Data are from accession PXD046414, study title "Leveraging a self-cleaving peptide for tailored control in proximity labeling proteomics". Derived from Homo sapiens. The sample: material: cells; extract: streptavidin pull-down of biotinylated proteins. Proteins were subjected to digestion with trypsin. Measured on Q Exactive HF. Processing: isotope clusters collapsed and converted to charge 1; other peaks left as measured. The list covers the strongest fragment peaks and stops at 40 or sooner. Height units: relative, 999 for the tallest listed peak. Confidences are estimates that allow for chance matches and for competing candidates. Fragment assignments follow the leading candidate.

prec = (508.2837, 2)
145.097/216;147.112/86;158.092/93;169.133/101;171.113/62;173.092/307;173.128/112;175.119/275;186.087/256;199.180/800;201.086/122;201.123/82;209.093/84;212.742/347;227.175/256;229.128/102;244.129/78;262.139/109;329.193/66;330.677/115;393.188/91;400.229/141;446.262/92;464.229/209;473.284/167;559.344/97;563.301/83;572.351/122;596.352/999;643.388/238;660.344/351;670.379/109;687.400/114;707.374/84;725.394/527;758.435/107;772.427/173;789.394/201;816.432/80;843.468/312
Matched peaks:
  175.12 y1 +R
  393.19 y3 +AM[Oxidation]
  464.23 y4 +A
  563.30 y5 +V
  660.34 y6 +P
  330.68 y6^2
  789.39 y7 +E
  227.18 b2 +II
  158.09 y1-NH3
  329.19 y3-CH4SO
  400.23 y4-CH4SO
  596.35 y6-CH4SO
  725.39 y7-CH4SO
  199.18 a2
Putative peptide: IIEPVAAM[Oxidation]R (0.99)
Modified residues: oxidation on M8 | Monoisotopic mass: 1014.5532 Da | Explained intensity: 53% | Organism: Homo sapiens | Precursor neutral mass: 1014.553 Da